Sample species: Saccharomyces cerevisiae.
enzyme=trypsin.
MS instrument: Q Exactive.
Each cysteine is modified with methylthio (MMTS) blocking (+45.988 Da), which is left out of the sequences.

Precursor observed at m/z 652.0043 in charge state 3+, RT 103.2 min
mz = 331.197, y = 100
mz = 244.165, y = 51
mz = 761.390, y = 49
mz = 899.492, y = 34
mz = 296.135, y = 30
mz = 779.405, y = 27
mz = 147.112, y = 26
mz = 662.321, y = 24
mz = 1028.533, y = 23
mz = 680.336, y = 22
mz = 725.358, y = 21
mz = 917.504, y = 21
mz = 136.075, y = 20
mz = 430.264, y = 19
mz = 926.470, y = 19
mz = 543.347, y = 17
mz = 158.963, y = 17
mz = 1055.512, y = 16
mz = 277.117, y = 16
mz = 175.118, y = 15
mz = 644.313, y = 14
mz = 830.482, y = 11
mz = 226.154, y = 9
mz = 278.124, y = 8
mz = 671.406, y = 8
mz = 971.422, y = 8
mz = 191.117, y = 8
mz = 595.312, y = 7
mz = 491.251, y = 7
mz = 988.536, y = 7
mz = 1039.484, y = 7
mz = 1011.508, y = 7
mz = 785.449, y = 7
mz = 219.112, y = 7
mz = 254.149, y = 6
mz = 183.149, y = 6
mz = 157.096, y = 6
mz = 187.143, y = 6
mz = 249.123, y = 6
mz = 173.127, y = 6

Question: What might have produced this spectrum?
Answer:
1. ASHPLSSVFENNQLVSPK (0.99)

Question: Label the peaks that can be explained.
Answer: y1 at 147.11 | y2 at 244.17 | y3 at 331.20 | y4 at 430.26 | y5 at 543.35 | y6 at 671.41 | y7 at 785.45 | y8 at 899.49 | y9 at 1028.53 | b3 at 296.14 | b7 at 680.34 | b8 at 779.41 | b9 at 926.47 | b10 at 1055.51 | y2-18 at 226.15 | y3-18^2 at 157.10 | y9-17 at 1011.51 | b3-18 at 278.12 | b7-18 at 662.32 | b8-18 at 761.39 | int. FE-28 at 249.12 | int. FE at 277.12

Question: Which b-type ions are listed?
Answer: b3, b7, b8, b9 and b10.

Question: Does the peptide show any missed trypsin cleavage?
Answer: No missed sites.

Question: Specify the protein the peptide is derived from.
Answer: ARF guanine-nucleotide exchange factor 1 (GEA1, P47102), residues 1015 to 1032.

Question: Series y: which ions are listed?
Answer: y1, y2, y3, y4, y5, y6, y7, y8 and y9.